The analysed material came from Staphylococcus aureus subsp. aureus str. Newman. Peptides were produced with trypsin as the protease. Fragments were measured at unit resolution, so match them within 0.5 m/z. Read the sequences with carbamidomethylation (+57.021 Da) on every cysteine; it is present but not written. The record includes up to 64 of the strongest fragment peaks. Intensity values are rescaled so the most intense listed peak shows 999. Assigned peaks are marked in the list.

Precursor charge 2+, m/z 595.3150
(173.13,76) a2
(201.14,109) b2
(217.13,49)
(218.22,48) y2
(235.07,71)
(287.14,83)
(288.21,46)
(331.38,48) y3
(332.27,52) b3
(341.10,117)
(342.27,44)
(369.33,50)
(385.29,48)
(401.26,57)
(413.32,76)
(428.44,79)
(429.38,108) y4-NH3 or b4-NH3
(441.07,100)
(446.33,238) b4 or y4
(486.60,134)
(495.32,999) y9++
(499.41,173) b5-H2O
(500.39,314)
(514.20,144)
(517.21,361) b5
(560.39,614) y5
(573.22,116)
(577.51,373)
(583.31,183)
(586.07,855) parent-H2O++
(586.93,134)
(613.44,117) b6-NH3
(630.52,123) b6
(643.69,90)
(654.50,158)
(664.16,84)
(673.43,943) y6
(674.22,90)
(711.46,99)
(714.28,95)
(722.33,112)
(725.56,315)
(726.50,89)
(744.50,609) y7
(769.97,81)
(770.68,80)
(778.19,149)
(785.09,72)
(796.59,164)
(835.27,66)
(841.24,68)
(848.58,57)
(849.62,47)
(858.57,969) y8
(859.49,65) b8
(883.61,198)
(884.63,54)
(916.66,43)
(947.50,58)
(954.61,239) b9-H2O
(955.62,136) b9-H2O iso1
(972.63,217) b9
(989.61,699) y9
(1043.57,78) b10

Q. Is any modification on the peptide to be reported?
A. No modifications to list.

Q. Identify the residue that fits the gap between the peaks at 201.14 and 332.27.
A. The separation is 131.13, consistent with methionine (M) at residue mass 131.04.

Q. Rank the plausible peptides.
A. SLMNAINDIAK, probability 0.99

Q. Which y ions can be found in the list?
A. y2, y3, y5, y6, y7, y8 and y9.